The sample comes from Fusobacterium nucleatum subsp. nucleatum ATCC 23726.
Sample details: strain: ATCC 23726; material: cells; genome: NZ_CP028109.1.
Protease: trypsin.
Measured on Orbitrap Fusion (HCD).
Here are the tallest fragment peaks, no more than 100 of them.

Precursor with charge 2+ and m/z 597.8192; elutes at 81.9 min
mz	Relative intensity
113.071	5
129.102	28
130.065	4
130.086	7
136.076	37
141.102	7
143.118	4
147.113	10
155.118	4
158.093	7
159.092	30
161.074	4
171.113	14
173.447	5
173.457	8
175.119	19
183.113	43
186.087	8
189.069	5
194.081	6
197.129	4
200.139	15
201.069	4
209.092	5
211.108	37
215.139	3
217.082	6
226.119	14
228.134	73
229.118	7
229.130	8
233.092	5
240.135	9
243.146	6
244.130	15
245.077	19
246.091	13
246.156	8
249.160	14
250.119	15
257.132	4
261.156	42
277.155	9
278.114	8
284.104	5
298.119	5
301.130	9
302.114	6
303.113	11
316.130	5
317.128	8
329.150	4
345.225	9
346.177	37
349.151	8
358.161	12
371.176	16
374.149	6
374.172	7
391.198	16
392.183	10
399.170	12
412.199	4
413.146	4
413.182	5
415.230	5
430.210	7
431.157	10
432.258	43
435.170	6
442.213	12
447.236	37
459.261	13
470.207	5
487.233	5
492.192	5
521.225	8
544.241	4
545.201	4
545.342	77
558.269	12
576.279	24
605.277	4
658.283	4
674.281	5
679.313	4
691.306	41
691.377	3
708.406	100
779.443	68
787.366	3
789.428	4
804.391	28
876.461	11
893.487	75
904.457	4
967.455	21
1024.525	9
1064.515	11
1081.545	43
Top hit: LGMNAYLSVAR (0.99)
Modified residues: none
Molecular formula: C52H87N15O15S
Theoretical neutral mass: 1193.6227 Da
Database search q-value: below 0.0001
Species: Fusobacterium nucleatum
Fragment annotation:
* 175.12 = y1
* 246.16 = y2
* 345.23 = y3
* 432.26 = y4
* 545.34 = y5
* 708.41 = y6
* 779.44 = y7
* 893.49 = y8
* 1024.53 = y9
* 1081.55 = y10
* 171.11 = b2
* 487.23 = b5
* 158.09 = y1-NH3
* 229.13 = y2-NH3
* 415.23 = y4-NH3
* 691.38 = y6-NH3
* 876.46 = y8-NH3
* 1064.52 = y10-NH3
* 399.17 = b4-NH3
* 470.21 = b5-NH3
* 143.12 = a2
* 303.11 = internal GMN
* 317.13 = internal MNA
* 349.15 = internal NAY
* 374.15 = internal GMNA
* 136.08 = imm Y
Probable second peptide in the scan: LNYLDEWNK [z=2] - y1 147.11, b2 228.13, y2 261.16, b3 391.20, y3 447.24, y4 576.28, y5 691.31, y6 804.39, y7 967.46